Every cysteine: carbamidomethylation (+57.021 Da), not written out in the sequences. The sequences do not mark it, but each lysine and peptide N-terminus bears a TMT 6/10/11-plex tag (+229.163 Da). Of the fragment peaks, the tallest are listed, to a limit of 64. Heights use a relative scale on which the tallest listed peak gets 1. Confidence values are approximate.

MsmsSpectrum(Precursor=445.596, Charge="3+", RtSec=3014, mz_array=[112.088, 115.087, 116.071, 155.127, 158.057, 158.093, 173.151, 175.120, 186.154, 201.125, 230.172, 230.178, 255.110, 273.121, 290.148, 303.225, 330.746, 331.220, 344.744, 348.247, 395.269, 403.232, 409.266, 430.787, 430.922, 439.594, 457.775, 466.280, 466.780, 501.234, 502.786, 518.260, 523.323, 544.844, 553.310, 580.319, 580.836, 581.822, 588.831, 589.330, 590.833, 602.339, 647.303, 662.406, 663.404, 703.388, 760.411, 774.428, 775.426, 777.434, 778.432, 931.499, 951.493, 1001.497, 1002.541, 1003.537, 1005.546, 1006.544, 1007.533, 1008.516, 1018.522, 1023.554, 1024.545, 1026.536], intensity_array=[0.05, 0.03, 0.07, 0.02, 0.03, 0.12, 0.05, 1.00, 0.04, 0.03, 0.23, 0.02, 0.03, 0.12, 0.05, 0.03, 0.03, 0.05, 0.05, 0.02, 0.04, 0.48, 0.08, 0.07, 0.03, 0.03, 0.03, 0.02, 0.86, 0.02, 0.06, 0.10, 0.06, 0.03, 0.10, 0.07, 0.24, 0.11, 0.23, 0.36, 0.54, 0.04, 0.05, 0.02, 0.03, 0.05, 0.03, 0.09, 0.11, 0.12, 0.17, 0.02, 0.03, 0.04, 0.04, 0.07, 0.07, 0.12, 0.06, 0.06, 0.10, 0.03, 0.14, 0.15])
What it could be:
- TKEDIDR (prob. 99%)
PTMs: only the fixed ones; Chemical formula: C51[13C]8H101N13[15N]2O19; Calculated monoisotopic mass: 1333.7607 Da; Matched intensity: 52%; Bonds covered: 6 of 6; Source protein: Probable glycine dehydrogenase (decarboxylating) subunit 1 (gcvPA, B8FT31)
Marked peaks:
112.088  imm(R-NH3)
158.093  y1-NH3
175.120  y1
230.172  tag ion
273.121  y2-NH3
290.148  y2
303.225  a1
331.220  b1
344.744  b2++
403.232  y3
409.266  b3++
439.594  prec-H2O+++
457.775  b4-H2O++
466.780  b4++
501.234  y4-NH3
502.786  y6++
518.260  y4
523.323  b5++
580.836  b6++
602.339  KED internal
647.303  y5

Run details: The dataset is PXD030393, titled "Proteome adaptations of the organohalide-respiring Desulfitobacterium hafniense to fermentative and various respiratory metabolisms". The biological source of the sample is Desulfitobacterium hafniense DCB-2. Sample details: strain: DCB-2; material: cells; extract: OFF-Gel peptide fraction; fraction: 02. Digestion: trypsin. These are HCD spectra acquired on Orbitrap Fusion Lumos.